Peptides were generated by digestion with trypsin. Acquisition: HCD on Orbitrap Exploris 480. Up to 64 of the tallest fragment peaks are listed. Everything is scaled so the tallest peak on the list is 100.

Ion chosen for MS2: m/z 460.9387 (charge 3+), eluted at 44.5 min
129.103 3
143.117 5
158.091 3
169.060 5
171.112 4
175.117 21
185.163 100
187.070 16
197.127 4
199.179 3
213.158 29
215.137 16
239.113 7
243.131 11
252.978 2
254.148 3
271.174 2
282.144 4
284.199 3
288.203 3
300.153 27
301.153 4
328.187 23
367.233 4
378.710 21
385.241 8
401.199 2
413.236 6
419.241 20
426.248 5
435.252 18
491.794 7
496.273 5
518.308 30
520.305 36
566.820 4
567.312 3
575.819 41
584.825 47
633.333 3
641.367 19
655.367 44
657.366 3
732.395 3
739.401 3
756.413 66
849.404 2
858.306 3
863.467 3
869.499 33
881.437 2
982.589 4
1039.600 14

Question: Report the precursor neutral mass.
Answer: Neutral mass: 1379.794 Da; formula: (m/z − 1.00728) × 3.

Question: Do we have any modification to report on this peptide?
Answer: Negative.

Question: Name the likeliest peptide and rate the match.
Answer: VLEGLLTHVMIR (confidence 0.99)

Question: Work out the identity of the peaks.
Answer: 143.117 GL-CO internal; 158.091 y1-NH3; 169.060 EG-H2O internal; 171.112 GL internal; 175.117 y1; 185.163 a2; 187.070 EG internal; 197.127 LT-H2O internal; 213.158 b2; 215.137 LT internal; 239.113 TH internal; 243.131 LE internal; 271.174 y2-NH3; 282.144 LEG-H2O internal; 288.203 y2; 300.153 LEG internal; 328.187 y5²⁺; 378.710 y6²⁺; 385.241 GLLT internal; 413.236 LEGL internal; 419.241 y3; 426.248 y7-H2O²⁺; 435.252 y7²⁺; 491.794 y8²⁺; 518.308 y4; 520.305 y9²⁺; 575.819 y10-H2O²⁺; 584.825 y10²⁺; 641.367 y11²⁺; 655.367 y5; 756.413 y6; 869.499 y7; 982.589 y8; 1039.600 y9

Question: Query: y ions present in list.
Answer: y1, y2, y3, y4, y5, y6, y7, y8, y9, y10 and y11.

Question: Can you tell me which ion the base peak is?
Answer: Assignment for m/z 185.163: a2, i.e. the first 2 residues (VL), charge 1+, minus CO.

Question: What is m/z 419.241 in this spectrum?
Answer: m/z 419.241, ion y3, the last 3 residues (MIR), charge 1+.

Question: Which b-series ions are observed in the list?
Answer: b2.